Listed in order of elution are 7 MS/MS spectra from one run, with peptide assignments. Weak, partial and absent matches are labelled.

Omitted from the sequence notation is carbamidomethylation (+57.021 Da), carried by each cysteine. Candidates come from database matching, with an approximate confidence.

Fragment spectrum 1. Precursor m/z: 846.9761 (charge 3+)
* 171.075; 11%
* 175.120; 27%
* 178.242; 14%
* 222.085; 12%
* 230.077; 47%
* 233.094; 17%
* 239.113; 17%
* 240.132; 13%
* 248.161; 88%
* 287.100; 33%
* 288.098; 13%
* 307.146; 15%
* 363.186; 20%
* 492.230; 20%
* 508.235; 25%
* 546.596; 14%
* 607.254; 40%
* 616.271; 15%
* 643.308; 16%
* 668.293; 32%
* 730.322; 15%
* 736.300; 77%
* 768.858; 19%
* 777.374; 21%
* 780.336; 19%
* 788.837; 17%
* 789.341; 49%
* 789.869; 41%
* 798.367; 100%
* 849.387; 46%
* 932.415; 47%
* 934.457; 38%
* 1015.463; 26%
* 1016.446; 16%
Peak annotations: [(248.161, "y2+ +TK"), (363.186, "y3+ +D"), (492.230, "y4+ +E"), (607.254, "y5+ +D"), (736.300, "y6+ +E"), (849.387, "y7+ +I"), (230.077, "b2+ +ND"), (287.100, "b3+ +G"), (643.308, "b6+ +VKE"), (932.415, "y8-H2O+"), (668.293, "y12-H3PO4++")]
Best match: NDGVKES[Phospho]S[Phospho]EST[Phospho]NTTIEDEDTK (confidence 0.10); else NDGVKES[Phospho]S[Phospho]ES[Phospho]TNTTIEDEDTK (confidence 0.05); else NDGVKESS[Phospho]ES[Phospho]TNTT[Phospho]IEDEDTK (confidence 0.05); else NDGVKES[Phospho]SES[Phospho]TNTT[Phospho]IEDEDTK (confidence 0.05)
The site of the modification is ambiguous.

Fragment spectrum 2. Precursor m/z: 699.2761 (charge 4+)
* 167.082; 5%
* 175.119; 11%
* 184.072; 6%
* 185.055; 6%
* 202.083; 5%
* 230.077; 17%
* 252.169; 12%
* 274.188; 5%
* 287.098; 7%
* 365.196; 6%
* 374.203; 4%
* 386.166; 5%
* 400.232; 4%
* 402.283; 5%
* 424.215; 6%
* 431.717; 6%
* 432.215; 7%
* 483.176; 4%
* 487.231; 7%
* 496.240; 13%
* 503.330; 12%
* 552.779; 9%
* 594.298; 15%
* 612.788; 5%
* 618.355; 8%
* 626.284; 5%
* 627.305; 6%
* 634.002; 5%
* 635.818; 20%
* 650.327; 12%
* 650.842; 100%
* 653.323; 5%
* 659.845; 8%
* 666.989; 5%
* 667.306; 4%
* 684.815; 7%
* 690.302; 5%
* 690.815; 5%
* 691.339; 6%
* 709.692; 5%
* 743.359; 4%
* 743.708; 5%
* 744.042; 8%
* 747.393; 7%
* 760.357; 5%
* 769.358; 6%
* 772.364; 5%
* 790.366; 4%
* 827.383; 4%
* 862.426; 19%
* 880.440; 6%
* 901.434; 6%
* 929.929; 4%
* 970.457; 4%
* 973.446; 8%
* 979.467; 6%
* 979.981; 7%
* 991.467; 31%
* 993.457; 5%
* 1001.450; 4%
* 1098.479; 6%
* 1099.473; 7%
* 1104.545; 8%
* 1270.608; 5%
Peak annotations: [(175.119, "y1+ +R"), (274.188, "y2+ +V"), (402.283, "y3+ +K"), (503.330, "y4+ +T"), (252.169, "y4++"), (618.355, "y5+ +D"), (747.393, "y6+ +E"), (374.203, "y6++"), (862.426, "y7+ +D"), (431.717, "y7++"), (991.467, "y8+ +E"), (496.240, "y8++"), (1104.545, "y9+ +I"), (552.779, "y9++"), (230.077, "b2+ +ND"), (287.098, "b3+ +G"), (386.166, "b4+ +V"), (365.196, "y6-H2O++"), (487.231, "y8-H2O++"), (594.298, "y10-H3PO4++"), (626.284, "b6-NH3+"), (202.083, "a2+")]
Best match: NDGVKESS[Phospho]ES[Phospho]TNTT[Phospho]IEDEDTKVR (confidence 0.10); else NDGVKES[Phospho]S[Phospho]ESTNTT[Phospho]IEDEDTKVR (confidence 0.10); else NDGVKES[Phospho]SES[Phospho]TNTT[Phospho]IEDEDTKVR (confidence 0.10); else NDGVKESSES[Phospho]T[Phospho]NTT[Phospho]IEDEDTKVR (confidence 0.05)
The site of the modification is ambiguous.

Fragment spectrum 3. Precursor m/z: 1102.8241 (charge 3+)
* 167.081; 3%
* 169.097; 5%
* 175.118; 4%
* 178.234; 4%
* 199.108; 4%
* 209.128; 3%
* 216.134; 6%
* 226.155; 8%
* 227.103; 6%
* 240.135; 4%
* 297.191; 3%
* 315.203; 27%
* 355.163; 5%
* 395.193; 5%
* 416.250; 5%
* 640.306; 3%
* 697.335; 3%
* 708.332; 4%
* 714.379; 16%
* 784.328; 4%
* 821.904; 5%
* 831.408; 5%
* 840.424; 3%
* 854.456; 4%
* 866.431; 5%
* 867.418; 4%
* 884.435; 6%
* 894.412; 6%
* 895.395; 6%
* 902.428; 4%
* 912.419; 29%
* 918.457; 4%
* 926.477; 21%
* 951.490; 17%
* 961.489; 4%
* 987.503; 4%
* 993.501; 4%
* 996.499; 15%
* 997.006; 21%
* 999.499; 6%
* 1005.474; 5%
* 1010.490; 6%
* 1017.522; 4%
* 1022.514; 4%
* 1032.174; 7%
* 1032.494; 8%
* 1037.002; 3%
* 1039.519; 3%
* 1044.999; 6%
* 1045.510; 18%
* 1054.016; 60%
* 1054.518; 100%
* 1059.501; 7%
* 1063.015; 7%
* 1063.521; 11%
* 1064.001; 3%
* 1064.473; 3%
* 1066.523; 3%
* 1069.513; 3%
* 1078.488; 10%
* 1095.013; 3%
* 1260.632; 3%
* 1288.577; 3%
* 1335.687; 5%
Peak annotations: [(315.203, "y3+ +PAK"), (416.250, "y4+ +T"), (714.379, "y7+ +PNS"), (226.155, "b2+ +KP"), (640.306, "b6+"), (912.419, "b10+"), (297.191, "y3-H2O+"), (1064.473, "y10-NH3+"), (209.128, "b2-NH3+"), (894.412, "b10-H2O+"), (895.395, "b10-NH3+"), (1078.488, "b12-H2O+")]
Best match: KPGNNEGSGAPSPLSKS[Phospho]SPATT[Phospho]VTS[Phospho]PNSTPAK (confidence 0.30); else KPGNNEGSGAPSPLSKS[Phospho]SPAT[Phospho]TVTS[Phospho]PNSTPAK (confidence 0.20); else KPGNNEGSGAPSPLSKSSPAT[Phospho]T[Phospho]VTS[Phospho]PNSTPAK (confidence 0.15); else KPGNNEGSGAPS[Phospho]PLSKS[Phospho]SPATT[Phospho]VTSPNSTPAK (confidence 0.05)
The site of the modification is ambiguous.

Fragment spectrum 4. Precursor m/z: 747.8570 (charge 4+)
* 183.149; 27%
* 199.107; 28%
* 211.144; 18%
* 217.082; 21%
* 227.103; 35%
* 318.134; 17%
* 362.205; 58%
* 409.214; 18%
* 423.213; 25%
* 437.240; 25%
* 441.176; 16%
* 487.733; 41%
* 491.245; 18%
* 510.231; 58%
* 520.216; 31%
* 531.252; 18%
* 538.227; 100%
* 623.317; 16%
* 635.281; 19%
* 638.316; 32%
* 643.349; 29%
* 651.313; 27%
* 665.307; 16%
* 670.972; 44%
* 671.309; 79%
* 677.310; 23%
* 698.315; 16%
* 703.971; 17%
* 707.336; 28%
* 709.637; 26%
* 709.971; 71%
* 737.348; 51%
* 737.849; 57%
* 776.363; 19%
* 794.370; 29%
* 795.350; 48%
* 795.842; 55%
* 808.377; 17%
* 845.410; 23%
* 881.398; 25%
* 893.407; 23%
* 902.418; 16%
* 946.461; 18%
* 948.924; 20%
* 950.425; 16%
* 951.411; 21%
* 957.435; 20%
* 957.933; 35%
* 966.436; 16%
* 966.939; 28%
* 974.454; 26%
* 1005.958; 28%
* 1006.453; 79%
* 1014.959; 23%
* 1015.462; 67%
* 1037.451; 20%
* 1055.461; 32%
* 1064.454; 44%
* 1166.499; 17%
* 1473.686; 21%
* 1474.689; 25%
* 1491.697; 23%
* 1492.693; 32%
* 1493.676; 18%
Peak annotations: [(362.205, "y3+ +SQK"), (491.245, "y4+ +E"), (638.316, "y5+ +F"), (795.350, "y14++"), (709.637, "y19+++"), (211.144, "b2+ +PI"), (707.336, "y6-H3PO4+"), (794.370, "y7-H3PO4+"), (881.398, "y8-H3PO4+"), (1055.461, "y10-H3PO4+"), (1491.697, "y14-H3PO4+"), (966.436, "y18-H3PO4++"), (1014.959, "y19-H3PO4++"), (183.149, "a2+"), (437.240, "PPLE internal"), (441.176, "ESSH internal"), (538.227, "PESSH internal"), (635.281, "PESSHP internal"), (966.939, "y18-H3PO4++ isotope"), (1492.693, "y14-H3PO4+ isotope")]
Best match: PIGDIPRIPESSHPPLESSSSS[Phospho]FESQK (confidence 0.70); else PIGDIPRIPESSHPPLESSSS[Phospho]SFESQK (confidence 0.10)
The site of the modification is ambiguous.

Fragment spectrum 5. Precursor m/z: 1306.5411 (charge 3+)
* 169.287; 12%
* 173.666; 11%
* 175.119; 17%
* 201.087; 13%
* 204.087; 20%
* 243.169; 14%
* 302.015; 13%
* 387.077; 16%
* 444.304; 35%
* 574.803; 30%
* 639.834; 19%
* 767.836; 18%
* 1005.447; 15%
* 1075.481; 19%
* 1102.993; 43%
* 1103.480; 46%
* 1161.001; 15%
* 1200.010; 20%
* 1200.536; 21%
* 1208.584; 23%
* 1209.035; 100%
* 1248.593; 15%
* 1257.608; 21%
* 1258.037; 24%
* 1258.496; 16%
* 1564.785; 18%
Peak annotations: [(175.119, "y1+ +R"), (444.304, "y3+ +LR"), (574.803, "y10++"), (1258.037, "y26++"), (201.087, "b2+ +AE"), (1102.993, "y24-H3PO4++"), (1209.035, "y26-H3PO4++")]
Best match: AEEDSGNQNSEQIPDGGGGGGGGS[Phospho]DSEAESSQSSLDLRR with an M+1 precursor (confidence 0.20); else AEEDSGNQNSEQIPDGGGGGGGGSDS[Phospho]EAESSQSSLDLRR with an M+1 precursor (confidence 0.15); else AEEDSGNQNSEQIPDGGGGGGGGSDSEAESSQSS[Phospho]LDLRR with an M+1 precursor (confidence 0.05); else AEEDSGNQNSEQIPDGGGGGGGGSDSEAESSQS[Phospho]SLDLRR with an M+1 precursor (confidence 0.05)
The site of the modification is ambiguous.

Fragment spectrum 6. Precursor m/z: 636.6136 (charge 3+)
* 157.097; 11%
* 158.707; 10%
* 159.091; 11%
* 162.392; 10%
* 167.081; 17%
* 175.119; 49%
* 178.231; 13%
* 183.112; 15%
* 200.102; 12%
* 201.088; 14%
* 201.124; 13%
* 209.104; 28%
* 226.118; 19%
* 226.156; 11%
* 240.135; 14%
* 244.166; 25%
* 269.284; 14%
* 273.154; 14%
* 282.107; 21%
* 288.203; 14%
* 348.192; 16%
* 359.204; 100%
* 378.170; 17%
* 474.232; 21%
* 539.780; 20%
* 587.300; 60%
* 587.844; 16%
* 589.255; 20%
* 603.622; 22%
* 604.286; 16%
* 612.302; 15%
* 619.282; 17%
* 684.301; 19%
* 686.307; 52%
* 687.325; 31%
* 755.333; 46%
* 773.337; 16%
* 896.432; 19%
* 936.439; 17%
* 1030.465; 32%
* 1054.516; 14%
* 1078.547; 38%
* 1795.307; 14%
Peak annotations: [(175.119, "y1+ +R"), (359.204, "y3+ +PS"), (474.232, "y4+ +D"), (589.255, "y5+ +D"), (686.307, "y6+ +P"), (273.154, "b3+ +SGK"), (1054.516, "b9+"), (755.333, "y7-H3PO4+"), (378.170, "y7-H3PO4++"), (687.325, "y12-H3PO4++"), (603.622, "precursor-H3PO4+++")]
Best match: SGKYDLDFKS[Phospho]PDDPSR with an M+1 precursor (confidence 0.95)
Organism: Mus musculus

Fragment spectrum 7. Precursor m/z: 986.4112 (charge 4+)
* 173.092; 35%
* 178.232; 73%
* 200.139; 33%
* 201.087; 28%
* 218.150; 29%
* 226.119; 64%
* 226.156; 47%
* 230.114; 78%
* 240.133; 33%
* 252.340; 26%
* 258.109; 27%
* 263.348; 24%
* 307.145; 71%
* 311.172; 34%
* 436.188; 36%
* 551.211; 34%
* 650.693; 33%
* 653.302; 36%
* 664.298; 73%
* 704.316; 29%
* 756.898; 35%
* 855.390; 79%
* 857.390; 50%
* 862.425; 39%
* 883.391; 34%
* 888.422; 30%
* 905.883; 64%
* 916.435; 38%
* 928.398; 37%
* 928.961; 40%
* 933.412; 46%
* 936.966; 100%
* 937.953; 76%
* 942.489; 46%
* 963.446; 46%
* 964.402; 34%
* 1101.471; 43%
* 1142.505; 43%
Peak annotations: none
Best match: unidentified

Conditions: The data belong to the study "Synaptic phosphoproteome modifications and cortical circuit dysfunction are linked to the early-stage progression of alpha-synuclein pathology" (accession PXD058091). Organism of origin: Mus musculus. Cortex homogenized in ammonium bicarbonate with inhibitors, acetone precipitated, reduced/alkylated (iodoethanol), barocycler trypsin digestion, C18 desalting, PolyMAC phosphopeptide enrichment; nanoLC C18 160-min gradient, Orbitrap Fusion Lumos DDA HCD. Sample conditions: strain: C57; material: sensorimotor cortex homogenate; treatment: monomeric alpha-synuclein (control); time: 3 months post-injection; extract: phosphopeptide enrichment (PolyMAC). The enzyme used for digestion was trypsin. Peptides were fragmented with HCD and the spectra were recorded on Orbitrap Fusion Lumos.